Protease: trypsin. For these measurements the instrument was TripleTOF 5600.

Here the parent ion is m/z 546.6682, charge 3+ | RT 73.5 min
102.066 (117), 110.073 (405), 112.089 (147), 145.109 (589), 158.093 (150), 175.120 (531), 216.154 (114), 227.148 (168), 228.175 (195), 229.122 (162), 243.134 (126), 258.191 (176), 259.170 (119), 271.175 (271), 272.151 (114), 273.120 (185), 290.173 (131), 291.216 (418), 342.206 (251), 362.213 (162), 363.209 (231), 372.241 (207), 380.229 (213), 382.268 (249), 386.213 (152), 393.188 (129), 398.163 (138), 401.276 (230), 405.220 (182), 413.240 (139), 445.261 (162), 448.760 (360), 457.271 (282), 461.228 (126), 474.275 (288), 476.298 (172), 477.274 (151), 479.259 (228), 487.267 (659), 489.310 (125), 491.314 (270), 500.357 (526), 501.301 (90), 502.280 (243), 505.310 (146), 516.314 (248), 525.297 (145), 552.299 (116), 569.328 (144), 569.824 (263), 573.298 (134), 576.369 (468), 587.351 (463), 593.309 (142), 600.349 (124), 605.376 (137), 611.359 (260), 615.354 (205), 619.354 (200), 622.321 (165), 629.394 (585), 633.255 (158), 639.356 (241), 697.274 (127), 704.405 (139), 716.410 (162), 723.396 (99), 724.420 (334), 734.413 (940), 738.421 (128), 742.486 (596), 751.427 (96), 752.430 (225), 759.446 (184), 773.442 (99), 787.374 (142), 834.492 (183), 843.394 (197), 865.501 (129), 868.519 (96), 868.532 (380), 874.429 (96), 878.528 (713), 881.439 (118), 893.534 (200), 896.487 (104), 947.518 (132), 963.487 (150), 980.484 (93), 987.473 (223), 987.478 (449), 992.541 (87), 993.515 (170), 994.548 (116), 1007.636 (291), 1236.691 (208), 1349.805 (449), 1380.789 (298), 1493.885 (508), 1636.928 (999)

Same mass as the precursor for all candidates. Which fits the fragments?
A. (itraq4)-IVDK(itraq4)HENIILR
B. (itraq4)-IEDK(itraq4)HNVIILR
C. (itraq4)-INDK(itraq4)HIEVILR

Answer: C
Looking at matched b and y ions, we get 4 for A, 4 for B and 15 for C.

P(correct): 99%
Ion assignments:
110.073 → Imm-H
145.109 → tag ion
158.093 → y1-NH3+
175.120 → y1+
258.191 → b1+
271.175 → y2-NH3+
372.241 → b2+
380.229 → b4++
448.760 → b5++
479.259 → internal HIEV
487.267 → b3+
500.357 → y4+
505.310 → b6++
569.824 → b7++
576.369 → y8++
619.354 → b8++
629.394 → y5+
742.486 → y6+
759.446 → b4+
1380.789 → y10+